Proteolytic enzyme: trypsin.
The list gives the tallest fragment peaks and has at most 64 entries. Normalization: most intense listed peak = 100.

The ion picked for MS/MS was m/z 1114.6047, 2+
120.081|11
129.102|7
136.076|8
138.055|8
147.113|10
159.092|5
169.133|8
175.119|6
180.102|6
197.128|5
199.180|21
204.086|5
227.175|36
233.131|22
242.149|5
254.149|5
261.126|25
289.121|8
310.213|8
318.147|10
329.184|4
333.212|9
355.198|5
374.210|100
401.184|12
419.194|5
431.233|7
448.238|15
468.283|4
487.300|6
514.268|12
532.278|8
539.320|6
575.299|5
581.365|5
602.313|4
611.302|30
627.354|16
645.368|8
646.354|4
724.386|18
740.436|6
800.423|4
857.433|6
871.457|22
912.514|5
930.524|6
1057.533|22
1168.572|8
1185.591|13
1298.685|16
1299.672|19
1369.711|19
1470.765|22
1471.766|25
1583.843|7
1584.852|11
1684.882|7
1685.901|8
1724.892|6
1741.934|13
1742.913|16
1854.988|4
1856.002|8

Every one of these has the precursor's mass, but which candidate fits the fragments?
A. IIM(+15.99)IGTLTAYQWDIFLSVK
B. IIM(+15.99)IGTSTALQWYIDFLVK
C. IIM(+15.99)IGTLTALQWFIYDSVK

Best fit: C
Ion types: b and y; matched: 15 for A, 10 for B and 20 for C.

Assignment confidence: 99%
Annotated peaks: y1 147.11, y3 333.21, y4 448.24, y5 611.30, y6 724.39, y7 871.46, y8 1057.53, y9 1185.59, y10 1298.69, y11 1369.71, y12 1470.77, y13 1583.84, y14 1684.88, y15 1741.93, y16 1854.99, b2 227.18, b3 374.21, b4 487.30, b6 645.37, b9 930.52, y1-H2O 129.10, y9-NH3 1168.57, y15-NH3 1724.89, b3-CH4SO 310.21, b6-CH4SO 581.37, b6-H2O 627.35, b7-H2O 740.44, b9-H2O 912.51, a2 199.18, internal IM(+15.99)-CO 233.13, internal LQ 242.15, internal IM(+15.99) 261.13, internal M(+15.99)IG 318.15, internal M(+15.99)IGT 419.19, internal IM(+15.99)IG 431.23, internal LQWF 575.30, Imm-F 120.08, Imm-Y 136.08, Imm-W 159.09, y12 isotope 1471.77, y13 isotope 1584.85, y16 isotope 1856.00